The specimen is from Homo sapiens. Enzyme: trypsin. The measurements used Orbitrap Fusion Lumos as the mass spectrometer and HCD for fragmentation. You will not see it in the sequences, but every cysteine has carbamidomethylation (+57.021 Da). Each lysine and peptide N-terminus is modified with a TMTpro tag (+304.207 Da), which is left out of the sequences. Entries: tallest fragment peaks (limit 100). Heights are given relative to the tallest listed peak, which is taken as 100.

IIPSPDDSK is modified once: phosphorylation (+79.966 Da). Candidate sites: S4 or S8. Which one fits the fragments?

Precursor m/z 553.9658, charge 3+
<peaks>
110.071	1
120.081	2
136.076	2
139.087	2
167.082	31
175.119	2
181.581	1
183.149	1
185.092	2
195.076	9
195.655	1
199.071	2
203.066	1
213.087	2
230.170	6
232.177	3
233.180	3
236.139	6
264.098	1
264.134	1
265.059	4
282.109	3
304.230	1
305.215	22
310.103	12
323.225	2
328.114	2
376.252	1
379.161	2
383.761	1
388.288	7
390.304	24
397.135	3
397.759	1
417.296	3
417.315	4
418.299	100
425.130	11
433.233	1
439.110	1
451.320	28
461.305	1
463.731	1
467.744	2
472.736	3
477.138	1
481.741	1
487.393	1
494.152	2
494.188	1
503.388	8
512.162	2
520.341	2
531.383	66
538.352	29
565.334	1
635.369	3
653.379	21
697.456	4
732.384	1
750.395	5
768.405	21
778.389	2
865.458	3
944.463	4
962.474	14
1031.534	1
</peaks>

The signal assigned to y2+ at 538.352, y3+ at 653.379 and y4+ at 768.405 is compatible with S4 and not with S8. Site = S4; peptide = IIPS(+79.97)PDDSK.

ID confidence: secure
What each peak is: 451.320 [y1+ +K], 538.352 [y2+ +S], 653.379 [y3+ +D], 768.405 [y4+ +D], 865.458 [y5+ +P], 433.233 [y5++], 418.299 [b1+ +I], 531.383 [b2+ +I], 520.341 [y2-H2O+], 635.369 [y3-H2O+], 750.395 [y4-H2O+], 467.744 [y6-H3PO4++], 1031.534 [y7-H3PO4+], 697.456 [b4-H3PO4+], 390.304 [a1+], 503.388 [a2+], 185.092 [int. PD-CO], 203.066 [int. DS], 213.087 [int. PD], 265.059 [int. PS(+79.97)], 328.114 [int. PDD], 477.138 [int. PS(+79.97)PD], 305.215 [whole tag]